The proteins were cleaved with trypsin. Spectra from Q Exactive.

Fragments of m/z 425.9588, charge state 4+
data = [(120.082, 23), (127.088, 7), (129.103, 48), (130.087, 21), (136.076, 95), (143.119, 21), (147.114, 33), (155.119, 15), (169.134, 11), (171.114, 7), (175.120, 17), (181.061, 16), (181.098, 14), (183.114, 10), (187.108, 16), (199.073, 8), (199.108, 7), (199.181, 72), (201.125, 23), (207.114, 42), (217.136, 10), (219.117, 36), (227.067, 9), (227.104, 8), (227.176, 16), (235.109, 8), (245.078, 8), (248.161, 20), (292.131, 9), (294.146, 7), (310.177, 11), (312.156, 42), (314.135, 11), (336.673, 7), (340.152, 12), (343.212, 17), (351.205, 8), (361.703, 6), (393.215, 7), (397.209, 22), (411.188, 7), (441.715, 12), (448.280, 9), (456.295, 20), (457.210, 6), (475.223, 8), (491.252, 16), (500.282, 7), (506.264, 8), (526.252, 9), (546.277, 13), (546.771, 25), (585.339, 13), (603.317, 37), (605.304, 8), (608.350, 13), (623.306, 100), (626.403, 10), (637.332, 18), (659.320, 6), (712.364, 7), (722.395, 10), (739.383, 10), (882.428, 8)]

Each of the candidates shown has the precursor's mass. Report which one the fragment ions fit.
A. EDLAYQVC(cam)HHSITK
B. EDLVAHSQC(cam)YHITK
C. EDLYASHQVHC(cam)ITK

Candidate A. Series b and y, matched ions: 10 for A, 4 for B and 3 for C.

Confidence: firm, 99%
Annotation: 147.114 (y1); 248.161 (y2); 448.280 (y4); 585.339 (y5); 722.395 (y6); 361.703 (y6^2); 882.428 (y7); 441.715 (y7^2); 491.252 (y8^2); 245.078 (b2); 129.103 (y1-H2O); 130.087 (y1-NH3); 546.277 (y9-H2O^2); 546.771 (y9-NH3^2); 227.067 (b2-H2O); 340.152 (b3-H2O); 411.188 (b4-H2O); 136.076 (imm. Y)